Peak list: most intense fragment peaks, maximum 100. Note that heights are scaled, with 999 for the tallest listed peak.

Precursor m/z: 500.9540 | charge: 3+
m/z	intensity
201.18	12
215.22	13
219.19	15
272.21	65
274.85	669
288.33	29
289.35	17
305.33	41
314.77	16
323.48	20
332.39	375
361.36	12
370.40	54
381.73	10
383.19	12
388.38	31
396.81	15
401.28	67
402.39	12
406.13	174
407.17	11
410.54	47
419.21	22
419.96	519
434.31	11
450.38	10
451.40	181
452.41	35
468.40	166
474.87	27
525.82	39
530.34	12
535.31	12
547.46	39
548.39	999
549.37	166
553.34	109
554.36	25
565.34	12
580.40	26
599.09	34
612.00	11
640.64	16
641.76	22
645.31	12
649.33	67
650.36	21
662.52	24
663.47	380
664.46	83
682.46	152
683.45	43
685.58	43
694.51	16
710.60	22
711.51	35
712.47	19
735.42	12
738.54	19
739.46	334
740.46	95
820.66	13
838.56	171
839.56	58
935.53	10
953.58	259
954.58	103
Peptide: [iTRAQ8plex]-TFEGVDPK[iTRAQ8plex]
Certainty: 0.99
PTMs: an iTRAQ 8-plex tag on the N-terminus and an iTRAQ 8-plex tag on K8; Elemental formula: C54[13C]14H109N15[15N]2O20; Monoisotopic mass: 1499.8445 Da; Precursor error: -2.9 ppm; Share of listed intensity explained: 82%; Backbone bonds with an ion: 6 of 7; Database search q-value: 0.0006; Protein match: Rab GDP dissociation inhibitor beta (Gdi2, P50399); Order not shown by the fragments: T1-F2
Peak annotations: 451.40 (y1), 548.39 (y2), 274.85 (y2++), 663.47 (y3), 332.39 (y3++), 410.54 (y5++), 474.87 (y6++), 553.34 (b2), 682.46 (b3), 739.46 (b4), 370.40 (b4++), 838.56 (b5), 419.96 (b5++), 953.58 (b6), 525.82 (b7++), 401.28 (y5-H2O++), 468.40 (b6-H2O++), 452.41 (y1 iso1), 549.37 (y2 iso1), 554.36 (b2 iso1), 683.45 (b3 iso1), 740.46 (b4 iso1), 839.56 (b5 iso1), 954.58 (b6 iso1)

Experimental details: The sample was prepared from Rattus rattus. Experimental condition: material: INS-1E insulinoma cells; strain: INS-1E. Proteolysis was carried out with trypsin. Recorded with CID fragmentation (instrument: LTQ Orbitrap Velos). Fragments were measured at unit resolution, so match them within 0.5 m/z.